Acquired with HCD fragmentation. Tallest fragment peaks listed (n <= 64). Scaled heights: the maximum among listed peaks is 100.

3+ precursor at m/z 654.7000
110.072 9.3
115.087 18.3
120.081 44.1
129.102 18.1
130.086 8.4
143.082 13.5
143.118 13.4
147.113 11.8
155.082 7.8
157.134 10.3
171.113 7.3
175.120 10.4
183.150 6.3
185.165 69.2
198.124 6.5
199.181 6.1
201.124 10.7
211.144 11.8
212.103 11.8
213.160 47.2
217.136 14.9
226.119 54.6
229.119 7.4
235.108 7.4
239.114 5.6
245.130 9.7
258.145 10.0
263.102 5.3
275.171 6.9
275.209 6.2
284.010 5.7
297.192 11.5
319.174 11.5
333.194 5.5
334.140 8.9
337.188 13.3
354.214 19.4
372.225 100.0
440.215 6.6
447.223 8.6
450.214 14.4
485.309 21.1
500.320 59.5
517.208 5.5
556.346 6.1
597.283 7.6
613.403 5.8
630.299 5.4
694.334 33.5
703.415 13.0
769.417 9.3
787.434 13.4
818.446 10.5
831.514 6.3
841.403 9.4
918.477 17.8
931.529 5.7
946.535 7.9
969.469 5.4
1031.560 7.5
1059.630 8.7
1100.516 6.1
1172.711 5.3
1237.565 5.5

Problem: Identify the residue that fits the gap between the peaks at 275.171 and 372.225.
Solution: Spacing 97.054 -> proline (P), residue mass 97.053.

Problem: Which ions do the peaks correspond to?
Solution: 120.081 imm F, 129.102 y1-H2O+, 130.086 y1-NH3+, 147.113 y1+, 258.145 y2-NH3+, 275.171 y2+, 334.140 int(DFA), 354.214 y3-H2O+, 372.225 y3+, 447.223 int(IDFA), 485.309 y4+, 556.346 y5+, 703.415 y6+, 769.417 b9-H2O+, 787.434 b9+, 818.446 y7+, 918.477 b10+, 931.529 y8+, 1031.560 b11+

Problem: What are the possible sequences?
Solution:
1) KAALSGGTTMIIDFAIPQK (90%)

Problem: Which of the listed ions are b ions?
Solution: b9, b10 and b11.

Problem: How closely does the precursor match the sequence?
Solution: With a calculated m/z of 654.6958, the error comes to +6.4 ppm.